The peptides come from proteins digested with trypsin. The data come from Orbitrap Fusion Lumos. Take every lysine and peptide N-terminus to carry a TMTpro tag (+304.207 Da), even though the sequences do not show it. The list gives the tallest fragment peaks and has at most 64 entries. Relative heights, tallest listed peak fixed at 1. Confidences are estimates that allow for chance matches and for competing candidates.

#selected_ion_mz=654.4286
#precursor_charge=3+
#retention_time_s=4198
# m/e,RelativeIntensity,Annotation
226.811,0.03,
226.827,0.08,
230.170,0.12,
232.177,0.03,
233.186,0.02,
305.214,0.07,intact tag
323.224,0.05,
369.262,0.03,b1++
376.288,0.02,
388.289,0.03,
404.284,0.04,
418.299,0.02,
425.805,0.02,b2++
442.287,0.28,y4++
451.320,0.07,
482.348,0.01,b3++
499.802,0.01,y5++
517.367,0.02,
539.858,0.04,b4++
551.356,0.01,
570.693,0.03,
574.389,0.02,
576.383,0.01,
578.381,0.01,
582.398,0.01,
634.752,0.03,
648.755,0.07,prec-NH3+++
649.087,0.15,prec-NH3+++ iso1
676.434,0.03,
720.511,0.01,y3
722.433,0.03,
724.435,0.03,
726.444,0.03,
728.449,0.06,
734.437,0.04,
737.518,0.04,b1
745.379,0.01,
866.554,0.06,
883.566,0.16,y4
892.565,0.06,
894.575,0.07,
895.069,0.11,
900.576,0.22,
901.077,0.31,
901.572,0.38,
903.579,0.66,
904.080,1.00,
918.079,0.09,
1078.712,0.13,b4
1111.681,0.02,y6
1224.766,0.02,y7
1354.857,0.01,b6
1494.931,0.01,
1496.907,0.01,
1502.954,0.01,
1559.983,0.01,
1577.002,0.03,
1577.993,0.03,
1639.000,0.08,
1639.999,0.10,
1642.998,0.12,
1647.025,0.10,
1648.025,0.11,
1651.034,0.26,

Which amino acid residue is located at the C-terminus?
Arginine [R].

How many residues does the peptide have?
The peptide is 8 residues long.

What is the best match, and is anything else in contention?
KLLDYLKR
Probability: 0.99

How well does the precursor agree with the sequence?
Theory gives m/z 654.4291; the error is then -0.8 ppm.

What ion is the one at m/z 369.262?
The peak at m/z 369.262 is assigned to b1++, which represents the first residue (K), charge 2+.

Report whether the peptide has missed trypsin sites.
The chain stayed uncut after K1 and K7, which makes 2.